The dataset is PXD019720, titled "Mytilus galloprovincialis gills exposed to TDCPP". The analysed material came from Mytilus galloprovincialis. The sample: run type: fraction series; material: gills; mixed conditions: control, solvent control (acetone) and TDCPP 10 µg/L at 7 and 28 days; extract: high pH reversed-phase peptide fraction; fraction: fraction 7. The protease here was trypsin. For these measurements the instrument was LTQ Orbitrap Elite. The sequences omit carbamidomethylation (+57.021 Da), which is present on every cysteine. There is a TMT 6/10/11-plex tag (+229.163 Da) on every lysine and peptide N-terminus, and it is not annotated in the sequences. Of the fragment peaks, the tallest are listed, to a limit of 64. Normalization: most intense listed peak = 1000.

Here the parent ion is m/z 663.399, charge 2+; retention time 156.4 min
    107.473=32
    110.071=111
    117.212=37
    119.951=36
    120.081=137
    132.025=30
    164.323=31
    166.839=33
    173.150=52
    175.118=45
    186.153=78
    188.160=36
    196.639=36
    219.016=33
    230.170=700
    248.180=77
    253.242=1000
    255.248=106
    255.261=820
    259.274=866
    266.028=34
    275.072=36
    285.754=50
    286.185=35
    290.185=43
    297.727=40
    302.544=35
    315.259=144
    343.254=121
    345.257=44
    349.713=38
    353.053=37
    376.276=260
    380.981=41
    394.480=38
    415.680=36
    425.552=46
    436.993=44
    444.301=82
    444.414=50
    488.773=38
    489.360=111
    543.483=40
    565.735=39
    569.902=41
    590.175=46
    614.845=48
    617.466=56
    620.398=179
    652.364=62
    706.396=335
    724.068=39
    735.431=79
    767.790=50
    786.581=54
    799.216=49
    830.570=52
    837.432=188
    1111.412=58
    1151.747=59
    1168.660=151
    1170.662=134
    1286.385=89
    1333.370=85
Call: LTFDMIK, probability 98%
Modified residues: only the fixed ones; Theoretical neutral mass: 1324.7830 Da; Intensity explained: 31%; Bond coverage: 6 of 6; Neutral mass: 1324.783 Da
Ion assignments: 376.276: y1, 489.360: y2, 620.398: y3, 735.431: y4, 343.254: b1, 444.301: b2, 706.396: b4, 837.432: b5, 315.259: a1, 120.081: Imm-F, 230.170: cleaved tag